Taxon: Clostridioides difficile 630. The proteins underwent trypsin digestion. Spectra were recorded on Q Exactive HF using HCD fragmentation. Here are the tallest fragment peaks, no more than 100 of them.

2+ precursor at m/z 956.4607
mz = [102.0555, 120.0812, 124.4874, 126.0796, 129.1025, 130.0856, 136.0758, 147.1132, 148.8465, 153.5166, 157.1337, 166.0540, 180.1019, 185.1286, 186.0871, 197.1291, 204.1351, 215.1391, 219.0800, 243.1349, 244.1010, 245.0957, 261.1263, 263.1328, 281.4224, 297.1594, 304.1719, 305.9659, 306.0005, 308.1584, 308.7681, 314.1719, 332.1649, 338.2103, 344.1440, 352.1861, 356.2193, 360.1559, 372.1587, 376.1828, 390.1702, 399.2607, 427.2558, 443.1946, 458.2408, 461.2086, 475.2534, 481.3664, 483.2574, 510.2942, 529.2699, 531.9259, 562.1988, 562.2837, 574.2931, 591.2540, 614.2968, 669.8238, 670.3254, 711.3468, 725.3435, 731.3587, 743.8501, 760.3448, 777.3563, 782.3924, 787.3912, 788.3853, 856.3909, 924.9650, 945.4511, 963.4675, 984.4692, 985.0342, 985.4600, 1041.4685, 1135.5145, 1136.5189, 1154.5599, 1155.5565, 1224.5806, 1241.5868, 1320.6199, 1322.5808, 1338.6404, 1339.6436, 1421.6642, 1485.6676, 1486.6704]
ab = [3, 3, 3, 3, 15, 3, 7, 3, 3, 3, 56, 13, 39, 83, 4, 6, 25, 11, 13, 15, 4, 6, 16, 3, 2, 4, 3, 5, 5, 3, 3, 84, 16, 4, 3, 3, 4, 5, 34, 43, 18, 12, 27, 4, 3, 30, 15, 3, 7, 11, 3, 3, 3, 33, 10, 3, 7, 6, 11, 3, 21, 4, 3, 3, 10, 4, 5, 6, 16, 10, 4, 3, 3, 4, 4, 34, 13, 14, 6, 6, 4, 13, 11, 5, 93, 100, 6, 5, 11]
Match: ALEIM(ox)PSLGQMYSVGDGK
Est. probability: 0.99
Matched intensity: 73%
Protein match: Pyridoxamine 5'-phosphate oxidase family protein (CD630_02790, Q18D22)
Species: Clostridioides difficile
Measured neutral mass: 1910.907 Da
Order taken from the database: A1-L2, G9-Q10, G15-D16
Marked peaks: 1339.6436 -> y13 M+1 | 1338.6404 -> y13 | 314.1719 -> b3 | 185.1286 -> b2 | 157.1337 -> a2 | 376.1828 -> y4 | 1041.4685 -> y10 | 372.1587 -> internal EIM(ox)-H2O | 562.2837 -> y6 | 427.2558 -> b4 | 204.1351 -> y2 | 725.3435 -> y7 | 390.1702 -> internal EIM(ox) | 261.1263 -> internal IM(ox) | 856.3909 -> y8 | 475.2534 -> y5 | 129.1025 -> y1-H2O | 243.1349 -> internal LE | 1241.5868 -> y12 | 399.2607 -> a4 | 1320.6199 -> y13-H2O | 510.2942 -> b5-CH4SO | 215.1391 -> internal LE-CO | 574.2931 -> b5 | 614.2968 -> internal PSLGQM | 136.0758 -> imm Y | 483.2574 -> internal PSLGQ | 1155.5565 -> y11 M+1 | 669.8238 -> y13 2+ | 245.0957 -> internal M(ox)P | 1154.5599 -> y11 | 1485.6676 -> y14 | 356.2193 -> internal LEI | 338.2103 -> internal LEI-H2O | 186.0871 -> internal GQ | 147.1132 -> y1 | 130.0856 -> y1-NH3 | 102.0555 -> imm E